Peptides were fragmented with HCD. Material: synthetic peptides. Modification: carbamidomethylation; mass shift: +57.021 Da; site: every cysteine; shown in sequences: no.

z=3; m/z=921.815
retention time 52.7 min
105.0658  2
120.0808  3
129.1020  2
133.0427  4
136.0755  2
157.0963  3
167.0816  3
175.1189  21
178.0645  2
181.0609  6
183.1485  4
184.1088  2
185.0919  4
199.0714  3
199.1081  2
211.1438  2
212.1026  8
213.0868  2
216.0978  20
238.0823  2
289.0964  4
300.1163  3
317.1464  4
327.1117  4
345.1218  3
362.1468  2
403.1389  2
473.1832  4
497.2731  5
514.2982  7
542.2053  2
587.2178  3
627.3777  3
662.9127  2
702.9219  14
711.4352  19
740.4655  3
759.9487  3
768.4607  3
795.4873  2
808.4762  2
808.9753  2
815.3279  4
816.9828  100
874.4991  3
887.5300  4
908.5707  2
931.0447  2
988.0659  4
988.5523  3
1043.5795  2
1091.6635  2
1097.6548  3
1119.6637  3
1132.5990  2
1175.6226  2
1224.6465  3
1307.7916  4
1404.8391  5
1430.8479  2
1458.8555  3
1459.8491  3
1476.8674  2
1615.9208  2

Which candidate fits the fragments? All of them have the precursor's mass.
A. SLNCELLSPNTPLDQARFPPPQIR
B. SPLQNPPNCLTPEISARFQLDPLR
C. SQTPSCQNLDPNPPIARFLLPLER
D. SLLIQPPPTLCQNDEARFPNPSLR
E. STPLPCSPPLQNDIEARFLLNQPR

C fits best. Matched fragment ions of the b and y series: 1 for A, 3 for B, 15 for C, 1 for D and 1 for E.

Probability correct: 99%
Labelled peaks: y14++ (816.9828) | y1+ (175.1189) | b2+ (216.0978) | y12++ (711.4352) | y12-NH3++ (702.9219) | int PN (212.1026) | y4+ (514.2982) | y4-NH3+ (497.2731) | y12-NH3+ (1404.8391) | y17++ (988.0659) | imm C(cam) (133.0427) | y7+ (887.5300) | int PSC-H2O (327.1117) | int PI-CO (183.1485) | y11-NH3+ (1307.7916) | b3+ (317.1464) | int PS (185.0919) | int CQ (289.0964) | int PSCQ (473.1832) | y9-NH3+ (1097.6548) | b2-NH3+ (199.0714) | int PS-H2O (167.0816) | imm F (120.0808) | int PSC (345.1218) | y5+ (627.3777) | b3-NH3+ (300.1163) | y13++ (768.4607) | y13-NH3++ (759.9487) | y6+ (740.4655) | int PS-CO (157.0963) | y15++ (874.4991) | int PN-CO (184.1088) | y18-NH3++ (1043.5795) | y14-NH3++ M+1 (808.9753) | int PI (211.1438) | y20++ (1175.6226) | y14-NH3+ (1615.9208) | y14-NH3++ (808.4762) | int DP (213.0868) | int TP (199.1081) | y11++ (662.9127) | int CQN (403.1389) | y16++ (931.0447)